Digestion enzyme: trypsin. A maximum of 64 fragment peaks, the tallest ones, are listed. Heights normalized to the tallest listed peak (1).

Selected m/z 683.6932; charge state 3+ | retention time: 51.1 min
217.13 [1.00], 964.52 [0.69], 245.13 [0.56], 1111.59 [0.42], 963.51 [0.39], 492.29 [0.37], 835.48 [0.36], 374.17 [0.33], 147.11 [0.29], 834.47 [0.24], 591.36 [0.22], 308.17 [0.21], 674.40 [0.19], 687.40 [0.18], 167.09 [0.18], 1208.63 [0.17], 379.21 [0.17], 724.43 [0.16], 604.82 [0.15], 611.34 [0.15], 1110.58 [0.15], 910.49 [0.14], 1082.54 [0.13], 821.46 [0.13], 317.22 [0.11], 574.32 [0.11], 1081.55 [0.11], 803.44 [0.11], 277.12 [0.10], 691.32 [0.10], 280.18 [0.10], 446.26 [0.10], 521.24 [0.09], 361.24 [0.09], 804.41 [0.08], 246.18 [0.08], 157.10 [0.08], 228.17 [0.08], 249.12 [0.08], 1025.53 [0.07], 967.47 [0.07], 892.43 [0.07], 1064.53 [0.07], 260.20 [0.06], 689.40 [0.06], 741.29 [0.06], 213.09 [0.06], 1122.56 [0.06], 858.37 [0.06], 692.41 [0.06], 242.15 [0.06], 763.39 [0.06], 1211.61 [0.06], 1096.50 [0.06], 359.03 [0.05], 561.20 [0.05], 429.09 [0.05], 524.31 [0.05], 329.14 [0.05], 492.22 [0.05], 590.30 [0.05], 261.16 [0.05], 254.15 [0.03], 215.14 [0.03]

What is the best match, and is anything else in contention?
GHLALVTEFGNGELSYTLK (99%)

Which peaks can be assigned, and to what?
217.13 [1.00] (n/a), 964.52 [0.69] (n/a), 245.13 [0.56] (n/a), 1111.59 [0.42] (n/a), 963.51 [0.39] (n/a), 492.29 [0.37] (b5), 835.48 [0.36] (n/a), 374.17 [0.33] (n/a), 147.11 [0.29] (y1), 834.47 [0.24] (n/a), 591.36 [0.22] (b6), 308.17 [0.21] (b3), 674.40 [0.19] (b7-H2O), 687.40 [0.18] (n/a), 167.09 [0.18] (a2), 1208.63 [0.17] (n/a), 379.21 [0.17] (b4), 724.43 [0.16] (y6), 604.82 [0.15] (n/a), 611.34 [0.15] (y5), 1110.58 [0.15] (n/a), 910.49 [0.14] (y8), 1082.54 [0.13] (n/a), 821.46 [0.13] (b8), 317.22 [0.11] (n/a), 574.32 [0.11] (n/a), 1081.55 [0.11] (y10), 803.44 [0.11] (b8-H2O), 277.12 [0.10] (n/a), 691.32 [0.10] (n/a), 280.18 [0.10] (a3), 446.26 [0.10] (n/a), 521.24 [0.09] (n/a), 361.24 [0.09] (y3), 804.41 [0.08] (n/a), 246.18 [0.08] (n/a), 157.10 [0.08] (n/a), 228.17 [0.08] (n/a), 249.12 [0.08] (n/a), 1025.53 [0.07] (n/a), 967.47 [0.07] (n/a), 892.43 [0.07] (n/a), 1064.53 [0.07] (y10-NH3), 260.20 [0.06] (y2), 689.40 [0.06] (n/a), 741.29 [0.06] (n/a), 213.09 [0.06] (n/a), 1122.56 [0.06] (b11-NH3), 858.37 [0.06] (n/a), 692.41 [0.06] (b7), 242.15 [0.06] (n/a), 763.39 [0.06] (b15^2+), 1211.61 [0.06] (n/a), 1096.50 [0.06] (n/a), 359.03 [0.05] (n/a), 561.20 [0.05] (n/a), 429.09 [0.05] (n/a), 524.31 [0.05] (y4), 329.14 [0.05] (n/a), 492.22 [0.05] (n/a), 590.30 [0.05] (b12-NH3^2+), 261.16 [0.05] (n/a), 254.15 [0.03] (n/a), 215.14 [0.03] (n/a)

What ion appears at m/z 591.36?
It is b6 at m/z 591.36: the first 6 residues (GHLALV), charge 1+.

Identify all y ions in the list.
y1, y2, y3, y4, y5, y6, y8 and y10.